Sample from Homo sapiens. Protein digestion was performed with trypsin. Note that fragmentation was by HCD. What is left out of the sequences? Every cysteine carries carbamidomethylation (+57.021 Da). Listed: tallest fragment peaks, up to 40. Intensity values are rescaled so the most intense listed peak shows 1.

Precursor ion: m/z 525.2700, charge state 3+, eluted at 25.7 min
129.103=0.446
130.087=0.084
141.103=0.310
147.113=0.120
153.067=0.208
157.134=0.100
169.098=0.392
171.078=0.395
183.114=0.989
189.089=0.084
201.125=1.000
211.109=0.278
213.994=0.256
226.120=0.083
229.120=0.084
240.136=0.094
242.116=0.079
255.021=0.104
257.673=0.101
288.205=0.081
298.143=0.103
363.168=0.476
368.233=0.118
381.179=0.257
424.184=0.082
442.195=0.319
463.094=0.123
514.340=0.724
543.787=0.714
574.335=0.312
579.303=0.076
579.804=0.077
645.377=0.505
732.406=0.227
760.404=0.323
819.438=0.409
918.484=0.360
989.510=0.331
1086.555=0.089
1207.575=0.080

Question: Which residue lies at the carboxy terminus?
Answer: Lysine, K.

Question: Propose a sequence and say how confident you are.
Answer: {"EVSTAPAGTDMPAAKK": "firm"}

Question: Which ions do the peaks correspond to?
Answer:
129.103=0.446 y1-H2O
130.087=0.084 y1-NH3
141.103=0.310 int. AP-CO
147.113=0.120 y1
153.067=0.208 ?
157.134=0.100 ?
169.098=0.392 int. AP
171.078=0.395 int. ST-H2O
183.114=0.989 ?
189.089=0.084 int. ST
201.125=1.000 a2
211.109=0.278 b2-H2O
213.994=0.256 ?
226.120=0.083 int. PAG
229.120=0.084 b2
240.136=0.094 int. APA
242.116=0.079 ?
255.021=0.104 ?
257.673=0.101 y5(2+)
288.205=0.081 ?
298.143=0.103 b3-H2O
363.168=0.476 ?
368.233=0.118 int. PAAK
381.179=0.257 ?
424.184=0.082 ?
442.195=0.319 int. PAGTD
463.094=0.123 ?
514.340=0.724 y5
543.787=0.714 y11(2+)
574.335=0.312 ?
579.303=0.076 y12(2+)
579.804=0.077 y12(2+)+i
645.377=0.505 y6
732.406=0.227 ?
760.404=0.323 y7
819.438=0.409 ?
918.484=0.360 y9
989.510=0.331 y10
1086.555=0.089 y11
1207.575=0.080 ?

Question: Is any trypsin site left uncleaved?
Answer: The peptide has 1, after K15.

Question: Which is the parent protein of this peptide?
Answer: Polycomb protein EED (EED, O75530), residues 5 to 20.

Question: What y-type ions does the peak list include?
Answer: y1, y5, y6, y7, y9, y10, y11 and y12.

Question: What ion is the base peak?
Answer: Peak m/z 201.125 -> a2: the first 2 residues (EV), charge 1+, minus CO.